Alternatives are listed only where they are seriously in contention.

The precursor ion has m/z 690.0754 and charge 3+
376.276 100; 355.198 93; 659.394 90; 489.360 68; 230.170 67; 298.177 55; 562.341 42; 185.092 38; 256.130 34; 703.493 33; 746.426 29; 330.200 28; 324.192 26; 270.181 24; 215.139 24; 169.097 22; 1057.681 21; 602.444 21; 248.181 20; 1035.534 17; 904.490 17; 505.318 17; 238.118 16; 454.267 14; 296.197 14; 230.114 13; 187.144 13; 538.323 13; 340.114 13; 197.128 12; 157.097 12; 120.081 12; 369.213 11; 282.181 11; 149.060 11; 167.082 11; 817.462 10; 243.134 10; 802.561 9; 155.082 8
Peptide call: [Acetyl]-AALGVLESDLPSAVTLLK[TMT6plex]
Reliability: 99%
Intensity explained: 62%
Protein: Neuroguidin (NGDN, Q8NEJ9)
Location: 2-19
Organism: Homo sapiens
Neutral mass: 2067.204 Da
Peak assignments:
ion	m/z
y1	376.276
y2	489.360
y3	602.444
y4	703.493
y5	802.561
y8	1057.681
b2	185.092
b3	298.177
b4	355.198
b5	454.267
b2-H2O	167.082
a2	157.097
a3	270.181
int(TL-CO)	187.144
int(TL-H2O)	197.128
int(TL)	215.139
int(PSA-H2O)	238.118
int(LE)	243.134
int(PSA)	256.130
int(LPSA)	369.213
intact tag	230.170

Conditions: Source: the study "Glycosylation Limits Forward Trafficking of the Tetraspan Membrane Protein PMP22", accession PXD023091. Species of origin: Homo sapiens. The sample: strain: HEK293; material: cell lysate; treatment: anti-myc co-immunoprecipitation (PMP22 bait); extract: anti-myc immunoprecipitate; method: TMT 6-plex, MudPIT LC-MS/MS. Enzyme: trypsin. Ion dissociation was performed by HCD.